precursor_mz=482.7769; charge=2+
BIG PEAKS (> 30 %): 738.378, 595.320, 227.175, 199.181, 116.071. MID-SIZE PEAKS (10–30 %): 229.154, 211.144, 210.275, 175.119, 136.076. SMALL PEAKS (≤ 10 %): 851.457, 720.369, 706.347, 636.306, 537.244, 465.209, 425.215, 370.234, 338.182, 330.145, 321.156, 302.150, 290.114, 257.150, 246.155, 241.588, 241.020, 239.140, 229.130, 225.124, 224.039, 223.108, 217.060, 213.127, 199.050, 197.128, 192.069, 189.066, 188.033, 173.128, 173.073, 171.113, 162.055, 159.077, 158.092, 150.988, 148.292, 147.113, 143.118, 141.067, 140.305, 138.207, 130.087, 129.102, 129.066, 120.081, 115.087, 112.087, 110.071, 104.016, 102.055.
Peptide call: LIE(+14.02)IGSYR, probable
Modified residues: methylation on E3; Molecular formula: C44H73N11O13; Calculated mass: 963.5389 Da; Error: +0.3 ppm; Source protein: Small ribosomal subunit protein uS13 (rpsM, P20282); Taxon: Bacillus subtilis
What each peak is: 112.087 (R-NH3 immonium), 136.076 (Y immonium), 143.118 (int IG-CO), 158.092 (y1-NH3), 171.113 (int IG), 175.119 (y1), 199.181 (a2), 227.175 (b2), 229.154 (int IE(+14.02)-CO), 239.140 (int IE(+14.02)-H2O), 257.150 (int IE(+14.02)), 321.156 (y2-NH3), 338.182 (y2), 370.234 (b3), 425.215 (y3), 465.209 (y4-NH3), 595.320 (y5), 720.369 (y6-H2O), 738.378 (y6), 851.457 (y7)

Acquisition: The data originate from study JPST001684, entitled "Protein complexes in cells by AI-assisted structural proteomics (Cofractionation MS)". Sample origin: Bacillus subtilis subsp. subtilis str. 168. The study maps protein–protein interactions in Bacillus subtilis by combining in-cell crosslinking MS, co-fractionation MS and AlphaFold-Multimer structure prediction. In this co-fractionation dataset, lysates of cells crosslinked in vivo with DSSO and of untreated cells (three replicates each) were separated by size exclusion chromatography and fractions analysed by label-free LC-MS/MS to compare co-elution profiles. Recorded for this sample: strain: 168. The protease used was trypsin. Data acquired on Q Exactive.